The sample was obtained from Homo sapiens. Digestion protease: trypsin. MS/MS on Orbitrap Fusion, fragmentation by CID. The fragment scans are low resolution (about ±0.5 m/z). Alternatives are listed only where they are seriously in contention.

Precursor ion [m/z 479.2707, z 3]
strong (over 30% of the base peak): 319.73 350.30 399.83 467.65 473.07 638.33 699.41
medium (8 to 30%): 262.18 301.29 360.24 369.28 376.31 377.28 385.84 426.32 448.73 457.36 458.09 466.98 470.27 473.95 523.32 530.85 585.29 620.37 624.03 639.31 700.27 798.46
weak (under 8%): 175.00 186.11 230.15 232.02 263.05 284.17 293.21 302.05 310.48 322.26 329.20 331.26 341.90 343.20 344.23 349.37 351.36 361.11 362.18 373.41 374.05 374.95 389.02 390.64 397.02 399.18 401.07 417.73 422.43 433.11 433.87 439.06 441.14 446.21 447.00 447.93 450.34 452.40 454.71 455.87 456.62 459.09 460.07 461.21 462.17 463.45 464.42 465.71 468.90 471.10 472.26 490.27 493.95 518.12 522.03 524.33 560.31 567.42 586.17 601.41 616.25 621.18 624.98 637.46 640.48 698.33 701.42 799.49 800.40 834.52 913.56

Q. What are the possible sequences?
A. {"(+229.16)-NLQNVDM(+15.99)K(+229.16)": "99%"}

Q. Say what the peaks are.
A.
mz,ion
376.31,y1+
523.32,y2+
262.18,y2++
638.33,y3+
319.73,y3++
369.28,y4++
426.32,y5++
490.27,y6++
344.23,b1+
585.29,b3+
699.41,b4+
350.30,b4++
798.46,b5+
399.83,b5++
913.56,b6+
530.85,b7++
620.37,y3-H2O+
360.24,y4-H2O++
457.36,b2+ or b6++
377.28,y1+ 13C
524.33,y2+ 13C
586.17,b3+ 13C
621.18,y3-H2O+ 13C
639.31,y3+ 13C
700.27,b4+ 13C
799.49,b5+ 13C

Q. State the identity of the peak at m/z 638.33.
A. At m/z 638.33: y3+, corresponding to the last 3 residues (DMK), charge 1+.

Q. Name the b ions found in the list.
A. b1, b3, b4, b5, b6 and b7.

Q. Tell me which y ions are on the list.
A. y1, y2, y3, y4, y5 and y6.

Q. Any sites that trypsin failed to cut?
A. None.